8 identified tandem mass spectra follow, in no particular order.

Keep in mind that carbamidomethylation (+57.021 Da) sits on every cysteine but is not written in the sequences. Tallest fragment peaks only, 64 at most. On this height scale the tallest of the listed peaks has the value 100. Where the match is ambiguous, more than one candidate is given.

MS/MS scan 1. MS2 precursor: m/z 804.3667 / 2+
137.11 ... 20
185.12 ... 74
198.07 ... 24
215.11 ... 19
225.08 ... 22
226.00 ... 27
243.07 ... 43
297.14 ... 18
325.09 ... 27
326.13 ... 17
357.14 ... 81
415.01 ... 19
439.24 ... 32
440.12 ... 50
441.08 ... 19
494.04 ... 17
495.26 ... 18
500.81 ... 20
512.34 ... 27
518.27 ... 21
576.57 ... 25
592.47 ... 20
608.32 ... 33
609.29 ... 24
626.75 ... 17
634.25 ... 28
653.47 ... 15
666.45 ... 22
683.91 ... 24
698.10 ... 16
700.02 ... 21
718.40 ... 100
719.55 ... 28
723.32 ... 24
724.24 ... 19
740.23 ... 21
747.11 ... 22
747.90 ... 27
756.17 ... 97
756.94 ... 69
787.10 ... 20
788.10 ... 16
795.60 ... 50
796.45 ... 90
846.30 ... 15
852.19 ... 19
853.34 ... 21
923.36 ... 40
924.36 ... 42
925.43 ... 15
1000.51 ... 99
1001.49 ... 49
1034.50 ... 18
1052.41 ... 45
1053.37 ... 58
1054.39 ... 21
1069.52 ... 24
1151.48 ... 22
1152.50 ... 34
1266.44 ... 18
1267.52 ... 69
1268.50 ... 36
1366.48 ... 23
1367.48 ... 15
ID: QNVDVEAEDK[+8.0142]DGDR[+10.0083] - almost certain
Theoretical neutral mass: 1606.7190 Da | Error: -0.1 ppm | Explained intensity: 44% | Bond coverage: 11 of 13 | From protein: E3 ubiquitin-protein ligase MIB1 (MIB1, Q86YT6) | Protein's organism: Homo sapiens
Assignments: y1 (185.12) | a2 (215.11) | b2-18 (225.08) | b2-17 (226.00) | b2 (243.07) | b3-17 (325.09) | y3 (357.14) | b4-18 (439.24) | b4-17 (440.12) | b4-17 iso1 (441.08) | y5 (608.32) | y11^2 (634.25) | y6 (723.32) | y13^2 (740.23) | b7 (756.17) | p-18^2 (795.60) | y8 (923.36) | b9 (1000.51) | b9 iso1 (1001.49) | y9 (1052.41) | y10 (1151.48) | y11 (1266.44)

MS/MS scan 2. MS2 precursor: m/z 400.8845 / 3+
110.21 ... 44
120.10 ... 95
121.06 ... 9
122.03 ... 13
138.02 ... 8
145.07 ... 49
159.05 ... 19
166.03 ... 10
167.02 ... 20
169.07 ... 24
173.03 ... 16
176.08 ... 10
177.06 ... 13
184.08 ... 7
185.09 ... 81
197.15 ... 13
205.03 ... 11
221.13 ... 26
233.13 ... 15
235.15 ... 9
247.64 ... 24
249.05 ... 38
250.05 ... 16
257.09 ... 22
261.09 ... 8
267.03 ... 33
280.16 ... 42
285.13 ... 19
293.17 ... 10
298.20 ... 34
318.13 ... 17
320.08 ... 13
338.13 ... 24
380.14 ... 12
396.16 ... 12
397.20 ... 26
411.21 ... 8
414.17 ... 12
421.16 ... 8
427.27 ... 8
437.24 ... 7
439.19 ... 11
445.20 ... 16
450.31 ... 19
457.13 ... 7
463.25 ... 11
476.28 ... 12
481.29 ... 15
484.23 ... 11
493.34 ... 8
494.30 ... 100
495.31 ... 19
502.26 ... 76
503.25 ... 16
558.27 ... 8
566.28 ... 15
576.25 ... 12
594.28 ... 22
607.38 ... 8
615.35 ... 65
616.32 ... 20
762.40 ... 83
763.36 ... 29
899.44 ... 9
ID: TAEHFLGFLR[+10.0083] - almost certain
Theoretical neutral mass: 1199.6327 Da | Error: -0.8 ppm | Explained intensity: 51% | Bond coverage: 8 of 9 | From protein: General transcription and DNA repair factor IIH helicase subunit XPD (ERCC2, P18074) | Protein's organism: Homo sapiens
Assignments: imm(H) (110.21) | imm(F) (120.10) | a2 (145.07) | b2 (173.03) | y1 (185.09) | y2-18 (280.16) | y2 (298.20) | a4 (411.21) | b4-18 (421.16) | y3-18 (427.27) | b4 (439.19) | y3 (445.20) | y7^2 (450.31) | y4-18 (484.23) | y4 (502.26) | y4 iso1 (503.25) | a5 (558.27) | y5 (615.35) | y5 iso1 (616.32) | y6 (762.40) | y6 iso1 (763.36) | y7 (899.44)

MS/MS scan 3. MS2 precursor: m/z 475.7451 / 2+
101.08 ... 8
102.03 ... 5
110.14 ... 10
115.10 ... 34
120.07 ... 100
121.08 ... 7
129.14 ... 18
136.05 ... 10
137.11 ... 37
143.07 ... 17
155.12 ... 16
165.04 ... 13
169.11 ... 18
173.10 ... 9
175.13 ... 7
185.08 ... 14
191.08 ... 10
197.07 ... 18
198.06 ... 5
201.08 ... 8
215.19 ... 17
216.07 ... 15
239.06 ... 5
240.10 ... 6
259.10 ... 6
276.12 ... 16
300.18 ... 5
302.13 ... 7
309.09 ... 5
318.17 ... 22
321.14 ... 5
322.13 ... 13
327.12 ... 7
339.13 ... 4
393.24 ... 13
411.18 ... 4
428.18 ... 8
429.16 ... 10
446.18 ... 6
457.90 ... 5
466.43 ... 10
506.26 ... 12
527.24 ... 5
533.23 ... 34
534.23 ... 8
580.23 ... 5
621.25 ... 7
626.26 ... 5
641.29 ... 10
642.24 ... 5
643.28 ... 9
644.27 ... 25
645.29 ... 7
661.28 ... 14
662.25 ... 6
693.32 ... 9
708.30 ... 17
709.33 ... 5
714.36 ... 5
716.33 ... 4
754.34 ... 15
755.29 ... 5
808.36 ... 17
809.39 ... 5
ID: AAFQSQYK[+8.0142] - almost certain
Theoretical neutral mass: 949.4749 Da | Error: +0.8 ppm | Explained intensity: 49% | Bond coverage: 6 of 7 | From protein: ATP-dependent RNA helicase DDX42 (DDX42, Q86XP3) | Protein's organism: Homo sapiens
Assignments: a2 (115.10) | imm(F) (120.07) | imm(Y) (136.05) | y1-18 (137.11) | b2 (143.07) | y1 (155.12) | y2-18 (300.18) | y2 (318.17) | y3-18 (428.18) | y3-17 (429.16) | y3 (446.18) | y4 (533.23) | y4 iso1 (534.23) | y5-18 (643.28) | y5-17 (644.27) | y5-17 iso1 (645.29) | y5 (661.28) | y5 iso1 (662.25) | y6 (808.36) | y6 iso1 (809.39)

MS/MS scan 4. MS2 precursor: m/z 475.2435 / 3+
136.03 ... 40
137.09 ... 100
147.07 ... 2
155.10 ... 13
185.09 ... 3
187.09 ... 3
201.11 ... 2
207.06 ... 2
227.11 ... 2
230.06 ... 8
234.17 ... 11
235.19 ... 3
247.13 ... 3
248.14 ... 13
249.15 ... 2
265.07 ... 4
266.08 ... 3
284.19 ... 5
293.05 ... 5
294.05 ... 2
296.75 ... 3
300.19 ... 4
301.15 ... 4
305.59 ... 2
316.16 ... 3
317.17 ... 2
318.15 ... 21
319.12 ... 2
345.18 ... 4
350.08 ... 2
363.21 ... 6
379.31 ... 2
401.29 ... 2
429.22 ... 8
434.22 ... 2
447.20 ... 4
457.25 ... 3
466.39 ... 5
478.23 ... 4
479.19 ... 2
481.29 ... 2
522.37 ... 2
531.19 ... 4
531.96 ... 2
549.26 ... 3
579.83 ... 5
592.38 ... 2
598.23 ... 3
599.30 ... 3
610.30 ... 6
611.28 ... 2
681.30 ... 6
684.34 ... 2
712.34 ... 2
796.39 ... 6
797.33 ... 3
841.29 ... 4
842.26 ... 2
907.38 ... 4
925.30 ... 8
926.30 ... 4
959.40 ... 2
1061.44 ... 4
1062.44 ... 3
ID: EK[+8.0142]PK[+8.0142]EDAYEYK[+8.0142] - almost certain
Theoretical neutral mass: 1422.7093 Da | Error: -0.4 ppm | Explained intensity: 63% | Bond coverage: 7 of 10 | From protein: U3 small nucleolar ribonucleoprotein protein MPP10 (MPHOSPH10, O00566) | Protein's organism: Homo sapiens
Assignments: imm(Y) (136.03) | y1-18 (137.09) | y1 (155.10) | b2-18 (248.14) | y2-18 (300.19) | y2 (318.15) | b3-18 (345.18) | b3 (363.21) | y3-18 (429.22) | y3 (447.20) | y8^2 (531.19) | y9^2 (579.83) | y5 (681.30) | y7-18 (907.38) | y7 (925.30) | y7 iso1 (926.30) | y8 (1061.44) | y8 iso1 (1062.44)

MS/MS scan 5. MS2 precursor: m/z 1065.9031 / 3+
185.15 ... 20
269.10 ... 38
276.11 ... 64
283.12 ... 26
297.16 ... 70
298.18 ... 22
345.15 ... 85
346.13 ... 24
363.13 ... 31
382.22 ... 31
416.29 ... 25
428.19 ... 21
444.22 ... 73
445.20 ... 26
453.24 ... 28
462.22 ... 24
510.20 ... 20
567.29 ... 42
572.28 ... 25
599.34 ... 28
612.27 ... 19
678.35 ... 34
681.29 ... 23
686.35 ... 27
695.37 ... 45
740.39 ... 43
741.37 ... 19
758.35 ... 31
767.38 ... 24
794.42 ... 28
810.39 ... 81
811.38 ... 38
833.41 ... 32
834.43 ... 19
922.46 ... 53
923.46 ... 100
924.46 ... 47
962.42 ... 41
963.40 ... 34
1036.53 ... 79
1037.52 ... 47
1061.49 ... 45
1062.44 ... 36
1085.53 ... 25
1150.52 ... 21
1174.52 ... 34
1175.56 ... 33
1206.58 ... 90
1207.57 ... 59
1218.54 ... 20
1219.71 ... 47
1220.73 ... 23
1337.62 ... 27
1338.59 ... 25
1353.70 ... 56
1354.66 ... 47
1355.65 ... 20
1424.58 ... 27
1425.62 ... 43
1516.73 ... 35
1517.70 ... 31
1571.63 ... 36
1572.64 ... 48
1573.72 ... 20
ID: FQSVPAQPGQTSPLLQYFGILLDQGQLNK[+8.0142] - almost certain
Theoretical neutral mass: 3194.6855 Da | Error: +0.6 ppm | Explained intensity: 56% | Bond coverage: 16 of 28 | From protein: Clathrin heavy chain 1 (CLTC, Q00610) | Protein's organism: Homo sapiens
Assignments: y2 (269.10) | b2 (276.11) | b3-18 (345.15) | b3 (363.13) | y3 (382.22) | b8^2 (428.19) | b4-18 (444.22) | b4 (462.22) | y4 (510.20) | y5 (567.29) | b6-18 (612.27) | y6 (695.37) | b7 (758.35) | b15-18^2 (767.38) | y7 (810.39) | y7 iso1 (811.38) | b17^2 (922.46) | y8 (923.46) | y8 iso1 (924.46) | y9 (1036.53) | y9 iso1 (1037.52) | y11 (1206.58) | y11 iso1 (1207.57) | y22^2 (1219.71) | y12 (1353.70) | y12 iso1 (1354.66) | y13 (1516.73) | y13 iso1 (1517.70)

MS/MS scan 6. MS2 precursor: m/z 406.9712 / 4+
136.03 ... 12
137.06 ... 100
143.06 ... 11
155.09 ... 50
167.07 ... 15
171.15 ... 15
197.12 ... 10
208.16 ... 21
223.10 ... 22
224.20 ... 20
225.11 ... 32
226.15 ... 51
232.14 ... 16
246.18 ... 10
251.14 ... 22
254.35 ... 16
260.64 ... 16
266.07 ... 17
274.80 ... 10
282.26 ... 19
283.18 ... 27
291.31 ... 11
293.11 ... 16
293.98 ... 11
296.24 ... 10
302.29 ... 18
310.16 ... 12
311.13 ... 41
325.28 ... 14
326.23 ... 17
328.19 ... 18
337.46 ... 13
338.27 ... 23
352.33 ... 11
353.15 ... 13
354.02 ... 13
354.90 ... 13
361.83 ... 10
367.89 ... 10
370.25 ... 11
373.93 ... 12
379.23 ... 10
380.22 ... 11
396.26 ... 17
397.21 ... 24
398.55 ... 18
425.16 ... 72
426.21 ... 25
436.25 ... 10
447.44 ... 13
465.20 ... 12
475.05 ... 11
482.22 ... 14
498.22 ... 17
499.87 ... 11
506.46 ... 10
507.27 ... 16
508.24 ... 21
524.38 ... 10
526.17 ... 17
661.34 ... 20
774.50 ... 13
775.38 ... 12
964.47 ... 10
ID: R[+10.0083]GSNTTSHLHQAVAK[+8.0142] - almost certain
Theoretical neutral mass: 1623.8560 Da | Error: -0.2 ppm | Explained intensity: 47% | Bond coverage: 11 of 14 | From protein: Cytochrome b-c1 complex subunit 2, mitochondrial (UQCRC2, P22695) | Protein's organism: Homo sapiens
Assignments: y1-18 (137.06) | y1 (155.09) | y2-18 (208.16) | y2 (226.15) | a3 (283.18) | b3-18 (293.11) | b3 (311.13) | y3 (325.28) | y4 (396.26) | a4 (397.21) | b4 (425.16) | a5 (498.22) | y9^2 (499.87) | y5-17 (507.27) | b5-18 (508.24) | y5 (524.38) | b5 (526.17) | y6 (661.34) | y7 (774.50) | b9 (964.47)

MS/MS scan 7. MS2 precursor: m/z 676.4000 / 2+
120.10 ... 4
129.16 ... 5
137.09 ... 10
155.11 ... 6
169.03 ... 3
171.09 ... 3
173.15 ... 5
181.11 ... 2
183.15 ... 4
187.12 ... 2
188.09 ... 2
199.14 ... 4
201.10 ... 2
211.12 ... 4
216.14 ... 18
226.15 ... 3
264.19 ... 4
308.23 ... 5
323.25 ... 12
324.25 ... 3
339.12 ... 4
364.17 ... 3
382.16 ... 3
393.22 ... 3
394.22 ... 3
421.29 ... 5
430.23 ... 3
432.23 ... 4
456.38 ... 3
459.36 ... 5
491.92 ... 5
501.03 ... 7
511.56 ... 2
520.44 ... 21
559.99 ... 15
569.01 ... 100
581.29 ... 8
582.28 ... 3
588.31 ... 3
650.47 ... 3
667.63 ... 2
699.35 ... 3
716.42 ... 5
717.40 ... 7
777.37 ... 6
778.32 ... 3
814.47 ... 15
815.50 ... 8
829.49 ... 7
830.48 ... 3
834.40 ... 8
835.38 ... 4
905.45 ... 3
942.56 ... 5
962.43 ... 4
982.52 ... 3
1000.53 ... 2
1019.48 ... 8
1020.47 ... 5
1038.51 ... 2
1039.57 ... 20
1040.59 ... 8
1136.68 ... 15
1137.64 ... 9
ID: TNPPLIQEK[+8.0142]PAK[+8.0142] - almost certain
Theoretical neutral mass: 1350.7842 Da | Error: +0.9 ppm | Explained intensity: 61% | Bond coverage: 10 of 11 | From protein: Eukaryotic translation initiation factor 4 gamma 2 (EIF4G2, P78344) | Protein's organism: Homo sapiens
Assignments: y1-18 (137.09) | y1 (155.11) | a2 (188.09) | b2-17 (199.14) | b2 (216.14) | y2 (226.15) | y3 (323.25) | a4 (382.16) | b4-17 (393.22) | y4 (459.36) | y9^2 (520.44) | y10-18^2 (559.99) | y10^2 (569.01) | y5 (588.31) | y6-17 (699.35) | y6 (716.42) | y7 (829.49) | y7 iso1 (830.48) | y8 (942.56) | y9 (1039.57) | y9 iso1 (1040.59) | y10 (1136.68) | y10 iso1 (1137.64)

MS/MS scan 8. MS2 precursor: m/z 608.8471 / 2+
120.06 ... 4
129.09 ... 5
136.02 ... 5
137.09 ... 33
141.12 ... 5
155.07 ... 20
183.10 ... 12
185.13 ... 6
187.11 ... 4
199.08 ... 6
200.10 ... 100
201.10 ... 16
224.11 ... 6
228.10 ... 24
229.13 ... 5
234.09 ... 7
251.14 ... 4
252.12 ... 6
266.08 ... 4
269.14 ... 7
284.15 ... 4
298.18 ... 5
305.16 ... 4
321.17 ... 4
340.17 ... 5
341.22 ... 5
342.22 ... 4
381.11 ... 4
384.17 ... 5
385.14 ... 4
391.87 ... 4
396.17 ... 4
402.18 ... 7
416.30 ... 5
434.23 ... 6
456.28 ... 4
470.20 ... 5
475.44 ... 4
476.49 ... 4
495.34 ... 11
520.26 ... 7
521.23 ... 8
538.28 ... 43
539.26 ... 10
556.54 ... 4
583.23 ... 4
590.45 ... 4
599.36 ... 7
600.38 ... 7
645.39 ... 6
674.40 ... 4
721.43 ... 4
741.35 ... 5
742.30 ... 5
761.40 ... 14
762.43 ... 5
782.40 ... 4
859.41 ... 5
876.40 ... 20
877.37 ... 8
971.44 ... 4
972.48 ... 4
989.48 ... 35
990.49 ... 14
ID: NILDSK[+8.0142]PTANK[+8.0142] - almost certain
Theoretical neutral mass: 1215.6794 Da | Error: +0.2 ppm | Explained intensity: 63% | Bond coverage: 8 of 10 | From protein: Coronin-1C (CORO1C, Q9ULV4) | Protein's organism: Homo sapiens
Assignments: y1-18 (137.09) | y1 (155.07) | a2 (200.10) | b2 (228.10) | y2-18 (251.14) | y2-17 (252.12) | y2 (269.14) | y3 (340.17) | b3 (341.22) | b4 (456.28) | y9^2 (495.34) | y5-18 (520.26) | y5-17 (521.23) | y5 (538.28) | y5 iso1 (539.26) | y6 (674.40) | y7 (761.40) | y7 iso1 (762.43) | y8 (876.40) | y9-18 (971.44) | y9 (989.48) | y9 iso1 (990.49)

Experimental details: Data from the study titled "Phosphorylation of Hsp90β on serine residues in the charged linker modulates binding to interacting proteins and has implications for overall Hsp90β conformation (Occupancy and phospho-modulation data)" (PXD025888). The sample originates from Homo sapiens. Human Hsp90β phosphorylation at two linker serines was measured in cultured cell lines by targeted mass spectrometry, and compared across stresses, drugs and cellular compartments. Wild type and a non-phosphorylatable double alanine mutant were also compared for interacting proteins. The peptides were measured on Orbitrap Fusion. MS2 resolution: low (0.5 m/z tolerance).